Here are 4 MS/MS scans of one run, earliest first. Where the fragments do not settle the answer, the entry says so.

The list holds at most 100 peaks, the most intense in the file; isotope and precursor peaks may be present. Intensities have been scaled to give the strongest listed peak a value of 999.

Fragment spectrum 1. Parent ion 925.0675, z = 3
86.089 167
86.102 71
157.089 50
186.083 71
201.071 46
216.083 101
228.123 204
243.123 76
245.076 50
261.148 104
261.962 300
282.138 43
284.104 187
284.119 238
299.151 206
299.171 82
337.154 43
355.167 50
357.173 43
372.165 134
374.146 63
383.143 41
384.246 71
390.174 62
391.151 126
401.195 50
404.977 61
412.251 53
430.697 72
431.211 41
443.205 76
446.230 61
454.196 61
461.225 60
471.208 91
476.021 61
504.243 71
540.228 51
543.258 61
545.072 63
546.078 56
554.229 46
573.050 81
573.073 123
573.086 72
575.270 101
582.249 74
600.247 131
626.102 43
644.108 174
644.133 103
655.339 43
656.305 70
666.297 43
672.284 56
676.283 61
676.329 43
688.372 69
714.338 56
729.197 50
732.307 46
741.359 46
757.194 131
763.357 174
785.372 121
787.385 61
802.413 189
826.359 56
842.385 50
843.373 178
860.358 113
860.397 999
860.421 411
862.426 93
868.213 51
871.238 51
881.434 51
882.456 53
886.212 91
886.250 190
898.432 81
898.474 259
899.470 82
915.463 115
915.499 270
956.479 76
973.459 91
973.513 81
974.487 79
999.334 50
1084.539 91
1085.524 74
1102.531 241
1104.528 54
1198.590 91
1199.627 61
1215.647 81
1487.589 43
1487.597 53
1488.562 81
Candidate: unidentified

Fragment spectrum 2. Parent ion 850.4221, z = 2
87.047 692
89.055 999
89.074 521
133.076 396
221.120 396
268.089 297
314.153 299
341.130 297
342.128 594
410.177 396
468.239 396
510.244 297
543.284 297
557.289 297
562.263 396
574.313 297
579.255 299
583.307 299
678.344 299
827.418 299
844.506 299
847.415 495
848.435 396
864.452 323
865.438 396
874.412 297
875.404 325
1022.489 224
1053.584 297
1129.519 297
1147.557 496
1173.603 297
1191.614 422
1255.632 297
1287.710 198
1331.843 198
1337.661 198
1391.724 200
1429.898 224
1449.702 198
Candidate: none found

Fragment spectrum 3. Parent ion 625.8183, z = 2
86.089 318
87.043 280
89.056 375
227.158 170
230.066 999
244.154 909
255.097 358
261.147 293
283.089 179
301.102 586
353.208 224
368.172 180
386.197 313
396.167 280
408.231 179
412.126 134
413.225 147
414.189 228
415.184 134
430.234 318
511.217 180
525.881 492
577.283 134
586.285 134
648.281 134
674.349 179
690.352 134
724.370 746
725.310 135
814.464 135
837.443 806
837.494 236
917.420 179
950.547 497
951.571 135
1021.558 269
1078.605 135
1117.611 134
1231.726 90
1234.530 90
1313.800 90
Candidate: unidentified

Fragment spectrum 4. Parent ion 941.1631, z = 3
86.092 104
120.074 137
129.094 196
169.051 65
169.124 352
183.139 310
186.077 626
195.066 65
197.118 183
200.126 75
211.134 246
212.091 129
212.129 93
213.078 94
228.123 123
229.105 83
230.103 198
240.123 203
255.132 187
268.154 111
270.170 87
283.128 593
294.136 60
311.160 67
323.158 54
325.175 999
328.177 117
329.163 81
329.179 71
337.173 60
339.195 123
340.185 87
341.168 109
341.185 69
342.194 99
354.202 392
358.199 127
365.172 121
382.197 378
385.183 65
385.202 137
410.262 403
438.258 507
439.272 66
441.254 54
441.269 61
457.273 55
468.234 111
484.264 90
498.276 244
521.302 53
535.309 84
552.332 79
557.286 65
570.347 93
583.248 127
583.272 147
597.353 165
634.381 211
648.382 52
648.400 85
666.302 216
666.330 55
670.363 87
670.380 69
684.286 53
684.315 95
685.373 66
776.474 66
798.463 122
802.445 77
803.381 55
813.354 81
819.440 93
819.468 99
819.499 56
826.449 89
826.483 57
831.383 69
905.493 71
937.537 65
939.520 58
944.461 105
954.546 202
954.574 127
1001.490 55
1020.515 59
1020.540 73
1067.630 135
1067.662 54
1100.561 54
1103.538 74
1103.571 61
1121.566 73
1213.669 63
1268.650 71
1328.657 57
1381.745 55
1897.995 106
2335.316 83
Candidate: GDRTNALLDTLQLALESKITAFQFR, 15%; or NNRVISVREAIGHLPSLESGETSNIK as its M+1 isotope, 15%; or GDRTNALLDTLELALQSKITAFQFR, 5%
The fragments do not clearly separate these candidates.
Peaks accounted for (best match):
329.163: b3
385.202: y6(2+)
670.380: y11(2+)
826.449: y14(2+)

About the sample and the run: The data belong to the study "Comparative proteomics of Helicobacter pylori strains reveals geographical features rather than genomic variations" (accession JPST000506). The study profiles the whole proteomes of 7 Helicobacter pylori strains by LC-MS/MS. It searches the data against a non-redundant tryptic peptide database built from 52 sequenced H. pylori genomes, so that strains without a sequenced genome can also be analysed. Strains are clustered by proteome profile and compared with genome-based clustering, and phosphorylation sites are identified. Experimental condition: organism: Helicobacter pylori. Digestion enzyme: trypsin.